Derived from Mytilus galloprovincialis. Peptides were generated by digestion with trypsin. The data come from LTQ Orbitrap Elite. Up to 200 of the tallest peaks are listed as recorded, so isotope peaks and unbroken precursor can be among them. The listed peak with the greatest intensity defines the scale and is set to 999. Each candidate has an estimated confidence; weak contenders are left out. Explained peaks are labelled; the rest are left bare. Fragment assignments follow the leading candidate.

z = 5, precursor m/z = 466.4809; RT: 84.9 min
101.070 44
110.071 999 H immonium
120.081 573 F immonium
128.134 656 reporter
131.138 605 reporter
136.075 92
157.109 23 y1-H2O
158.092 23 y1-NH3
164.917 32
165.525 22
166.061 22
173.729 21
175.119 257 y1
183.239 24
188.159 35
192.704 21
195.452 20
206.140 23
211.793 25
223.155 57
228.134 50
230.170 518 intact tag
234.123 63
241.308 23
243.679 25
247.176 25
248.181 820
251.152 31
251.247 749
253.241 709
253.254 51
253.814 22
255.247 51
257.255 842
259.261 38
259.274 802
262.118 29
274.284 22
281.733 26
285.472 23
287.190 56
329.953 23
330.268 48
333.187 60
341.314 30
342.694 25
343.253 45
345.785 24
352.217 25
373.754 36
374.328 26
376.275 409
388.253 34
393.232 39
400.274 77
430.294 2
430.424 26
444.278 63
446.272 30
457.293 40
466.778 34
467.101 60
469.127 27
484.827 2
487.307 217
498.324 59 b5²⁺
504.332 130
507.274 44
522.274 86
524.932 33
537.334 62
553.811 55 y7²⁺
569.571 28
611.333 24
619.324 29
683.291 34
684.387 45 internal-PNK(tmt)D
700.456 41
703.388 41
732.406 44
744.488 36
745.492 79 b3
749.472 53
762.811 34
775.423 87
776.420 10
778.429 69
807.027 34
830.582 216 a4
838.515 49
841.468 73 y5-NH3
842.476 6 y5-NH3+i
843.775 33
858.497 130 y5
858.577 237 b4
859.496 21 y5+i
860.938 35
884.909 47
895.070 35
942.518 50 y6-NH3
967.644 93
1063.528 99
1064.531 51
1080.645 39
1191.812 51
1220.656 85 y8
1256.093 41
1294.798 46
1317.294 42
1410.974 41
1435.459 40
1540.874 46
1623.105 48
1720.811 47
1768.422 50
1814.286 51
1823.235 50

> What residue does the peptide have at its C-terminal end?
That is arginine (R).

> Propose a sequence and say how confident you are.
* (tmt)-K(tmt)GTIHLNFTPNK(tmt)DR (almost certain, 98%)

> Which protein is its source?
Nucleolin (MGAL_10B010794, A0A8B6CDF0), residues 116 to 129.

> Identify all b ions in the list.
b3, b4 and b5.